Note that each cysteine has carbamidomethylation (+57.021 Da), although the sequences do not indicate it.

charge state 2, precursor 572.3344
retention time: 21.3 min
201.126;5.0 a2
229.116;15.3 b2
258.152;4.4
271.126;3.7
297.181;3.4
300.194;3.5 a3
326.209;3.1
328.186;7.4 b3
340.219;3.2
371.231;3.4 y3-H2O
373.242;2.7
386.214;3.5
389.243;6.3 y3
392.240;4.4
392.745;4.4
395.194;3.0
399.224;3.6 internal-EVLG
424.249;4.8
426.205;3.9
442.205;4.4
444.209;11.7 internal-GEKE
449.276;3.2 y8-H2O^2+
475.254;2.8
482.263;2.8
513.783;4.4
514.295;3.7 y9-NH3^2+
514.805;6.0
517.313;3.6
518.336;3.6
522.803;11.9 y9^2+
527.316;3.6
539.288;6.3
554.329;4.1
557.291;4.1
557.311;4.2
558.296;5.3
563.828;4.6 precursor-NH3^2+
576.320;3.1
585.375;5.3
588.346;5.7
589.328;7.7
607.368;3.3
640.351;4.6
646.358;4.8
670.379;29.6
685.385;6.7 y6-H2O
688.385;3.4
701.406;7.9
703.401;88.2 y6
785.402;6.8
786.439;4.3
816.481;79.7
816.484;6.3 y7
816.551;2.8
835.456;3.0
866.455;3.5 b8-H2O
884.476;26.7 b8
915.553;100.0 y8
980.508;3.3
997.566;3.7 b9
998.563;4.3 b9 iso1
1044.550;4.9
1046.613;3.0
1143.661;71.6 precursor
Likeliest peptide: VEVLGEKELK
Certainty: confident, 99%
Mods: none
Elemental formula: C51H90N12O17
Monoisotopic mass: 1142.6547 Da
Precursor mass error: -0.4 ppm
Backbone bonds with an ion: 7 of 9
Protein match: Probable cytosol aminopeptidase (pepA, Q57E51)
Taxon: Brucella abortus
Precursor neutral mass: 1142.654 Da
Residues whose order the peaks leave open: G5-K7

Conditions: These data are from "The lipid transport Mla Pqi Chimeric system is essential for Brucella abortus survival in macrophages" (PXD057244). Taxonomy: Brucella abortus. Sample details: material: cell lysate; extract: Strep-tag affinity pull-down of MpcA (MagStrep XT beads). Digestion protease: trypsin. The spectra were recorded on timsTOF Pro.